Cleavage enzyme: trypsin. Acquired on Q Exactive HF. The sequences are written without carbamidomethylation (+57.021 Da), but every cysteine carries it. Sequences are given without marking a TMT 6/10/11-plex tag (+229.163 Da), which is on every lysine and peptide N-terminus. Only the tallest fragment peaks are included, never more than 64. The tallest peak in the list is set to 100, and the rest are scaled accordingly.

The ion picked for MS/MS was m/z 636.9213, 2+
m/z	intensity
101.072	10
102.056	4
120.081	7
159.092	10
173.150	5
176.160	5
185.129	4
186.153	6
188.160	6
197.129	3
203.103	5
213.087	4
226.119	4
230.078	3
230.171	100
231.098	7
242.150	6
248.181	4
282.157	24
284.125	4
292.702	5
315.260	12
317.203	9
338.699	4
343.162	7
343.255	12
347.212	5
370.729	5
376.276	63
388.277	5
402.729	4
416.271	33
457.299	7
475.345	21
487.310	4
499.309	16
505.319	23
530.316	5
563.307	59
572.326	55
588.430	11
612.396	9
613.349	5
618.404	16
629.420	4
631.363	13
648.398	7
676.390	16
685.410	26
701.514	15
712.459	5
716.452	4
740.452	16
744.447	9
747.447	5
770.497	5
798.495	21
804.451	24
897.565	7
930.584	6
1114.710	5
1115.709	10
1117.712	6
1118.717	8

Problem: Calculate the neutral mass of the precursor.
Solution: 1271.828 Da, where the mass equals 2 times (m/z − 1.00728).

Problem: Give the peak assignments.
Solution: 376.28 y1; 475.35 y2; 588.43 y3; 701.51 y4; 930.58 y6; 343.26 b1; 457.30 b2; 572.33 b3; 685.41 b4; 798.50 b5; 897.57 b6; 315.26 a1; 770.50 a5; 343.16 internal-NDL; 230.17 whole tag

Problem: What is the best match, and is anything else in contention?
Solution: LNDLLVK
Chance of being right: 0.98
Further peaks fit a co-eluting peptide: SVM[Oxidation]LQIAATELEK [z=3] - 416.27 b2; 505.32 y2; 563.31 b3; 618.40 y3; 676.39 b4; 747.45 y4; 804.45 b5